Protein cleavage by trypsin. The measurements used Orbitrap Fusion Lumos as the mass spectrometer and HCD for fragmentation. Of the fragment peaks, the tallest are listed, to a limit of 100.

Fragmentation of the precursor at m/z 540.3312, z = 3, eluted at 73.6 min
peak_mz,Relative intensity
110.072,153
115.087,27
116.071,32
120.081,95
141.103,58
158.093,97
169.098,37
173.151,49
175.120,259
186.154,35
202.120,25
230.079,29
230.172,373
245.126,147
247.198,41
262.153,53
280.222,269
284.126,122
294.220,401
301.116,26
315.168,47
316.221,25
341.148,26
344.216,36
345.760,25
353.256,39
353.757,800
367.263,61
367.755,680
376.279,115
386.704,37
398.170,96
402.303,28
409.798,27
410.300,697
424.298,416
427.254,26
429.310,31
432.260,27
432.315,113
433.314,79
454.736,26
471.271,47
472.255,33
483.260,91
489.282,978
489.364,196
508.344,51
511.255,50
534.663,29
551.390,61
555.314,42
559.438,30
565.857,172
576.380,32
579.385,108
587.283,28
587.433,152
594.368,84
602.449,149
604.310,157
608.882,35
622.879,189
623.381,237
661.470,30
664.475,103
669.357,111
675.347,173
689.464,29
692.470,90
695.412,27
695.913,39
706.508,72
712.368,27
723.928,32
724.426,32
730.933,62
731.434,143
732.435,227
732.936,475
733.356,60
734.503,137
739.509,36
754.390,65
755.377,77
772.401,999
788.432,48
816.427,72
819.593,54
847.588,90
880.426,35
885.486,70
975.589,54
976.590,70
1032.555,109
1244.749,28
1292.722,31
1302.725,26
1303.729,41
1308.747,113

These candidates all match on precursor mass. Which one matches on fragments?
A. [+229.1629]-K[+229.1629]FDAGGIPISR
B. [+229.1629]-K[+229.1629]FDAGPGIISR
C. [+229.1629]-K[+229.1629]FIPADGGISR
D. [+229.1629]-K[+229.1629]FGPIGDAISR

C, i.e. [+229.1629]-K[+229.1629]FIPADGGISR. Series b and y, matched ions: 10 for A, 10 for B, 21 for C and 10 for D.

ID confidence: confident
Fragment assignments: y1 +R (175.120), y2 +S (262.153), y4 +GI (432.260), y5 +G (489.282), y6 +D (604.310), y7 +A (675.347), y8 +P (772.401), y8 2+ (386.704), y9 +I (885.486), y10 +F (1032.555), b1 +[+229.1629]-K[+229.1629] (587.433), b1 2+ (294.220), b2 +F (734.503), b2 2+ (367.755), b3 +I (847.588), b3 2+ (424.298), b5 2+ +PA (508.344), b6 2+ +D (565.857), b7 2+ +G (594.368), b8 +G (1244.749), b8 2+ (622.879), y1-NH3 (158.093), y2-NH3 (245.126), y5-H2O (471.271), y5-NH3 (472.255), y6-NH3 (587.283), y8-H2O (754.390), y8-NH3 (755.377), a1 (559.438), a2 (706.508), a3 (819.593), internal-PA-CO (141.103), internal-PA (169.098), internal-DGG (230.079), internal-PAD (284.126), internal-ADGG (301.116), internal-GGIS (315.168), internal-PADG (341.148), internal-PADGG (398.170), internal-PADGGI (511.255), imm F (120.081), cleaved tag (230.172), b8 2+ 13C (623.381)
Probable second peptide in the scan: [+229.1629]-NM[+15.9949]QNFHLLK[+229.1629] (3+), giving y1 (376.279), y2 (489.364), y3 (602.449), b4 (733.356), y4 (739.509), b5 (880.426)